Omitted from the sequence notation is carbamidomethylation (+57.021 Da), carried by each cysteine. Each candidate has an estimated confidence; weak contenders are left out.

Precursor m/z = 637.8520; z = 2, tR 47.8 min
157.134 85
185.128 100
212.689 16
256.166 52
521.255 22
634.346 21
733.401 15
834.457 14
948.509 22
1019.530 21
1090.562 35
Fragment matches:
157.134  a2
185.128  b2
256.166  b3
521.255  y5
634.346  y6
733.401  y7
834.457  y8
948.509  y9
1019.530  y10
1090.562  y11
Leading candidate: ALAANTVISASEK [99%]
Modifications: none | Theoretical neutral mass: 1273.6878 Da | Matched intensity: 96% | Bonds covered: 7 of 12 | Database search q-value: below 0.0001

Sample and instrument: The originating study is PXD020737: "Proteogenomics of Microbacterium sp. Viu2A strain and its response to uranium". Sampled organism(s): Microbacterium sp. The digestion used trypsin. What were the spectra measured on? Q Exactive HF.